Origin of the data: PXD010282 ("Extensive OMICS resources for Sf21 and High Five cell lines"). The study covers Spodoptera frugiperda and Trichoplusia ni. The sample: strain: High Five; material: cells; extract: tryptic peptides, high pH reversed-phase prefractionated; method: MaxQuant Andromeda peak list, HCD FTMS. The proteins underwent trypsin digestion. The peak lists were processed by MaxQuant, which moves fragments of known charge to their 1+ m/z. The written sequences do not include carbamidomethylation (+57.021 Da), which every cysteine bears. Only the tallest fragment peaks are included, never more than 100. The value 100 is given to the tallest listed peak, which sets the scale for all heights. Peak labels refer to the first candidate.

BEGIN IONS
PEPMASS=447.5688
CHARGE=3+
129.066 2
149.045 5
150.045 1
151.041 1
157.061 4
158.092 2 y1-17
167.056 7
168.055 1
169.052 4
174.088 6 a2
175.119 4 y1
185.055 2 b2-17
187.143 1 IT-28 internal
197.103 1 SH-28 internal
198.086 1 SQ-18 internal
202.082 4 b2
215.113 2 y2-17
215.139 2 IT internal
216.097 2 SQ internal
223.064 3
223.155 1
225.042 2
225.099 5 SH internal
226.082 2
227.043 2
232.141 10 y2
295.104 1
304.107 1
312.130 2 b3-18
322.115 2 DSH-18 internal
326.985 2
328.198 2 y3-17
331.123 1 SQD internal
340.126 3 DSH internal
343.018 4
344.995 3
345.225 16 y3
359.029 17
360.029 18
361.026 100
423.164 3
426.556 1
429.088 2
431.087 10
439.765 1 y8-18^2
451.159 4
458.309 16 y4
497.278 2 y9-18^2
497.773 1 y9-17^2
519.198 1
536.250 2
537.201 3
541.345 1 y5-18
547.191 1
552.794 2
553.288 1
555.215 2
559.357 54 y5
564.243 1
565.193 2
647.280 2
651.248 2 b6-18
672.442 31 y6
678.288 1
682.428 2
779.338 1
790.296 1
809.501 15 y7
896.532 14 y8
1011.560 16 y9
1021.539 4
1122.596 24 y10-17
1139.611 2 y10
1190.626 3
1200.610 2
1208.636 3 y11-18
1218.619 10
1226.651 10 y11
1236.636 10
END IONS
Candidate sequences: {"NSQDSHITLIGR": 0.99}
Modifications: none; Formula: C55H93N19O20; Calculated monoisotopic mass: 1339.6844 Da; Mass error: +0.1 ppm; Matched intensity: 51%; Organism: Trichoplusia ni; Precursor neutral mass: 1339.685 Da; Stretches of unproven order: none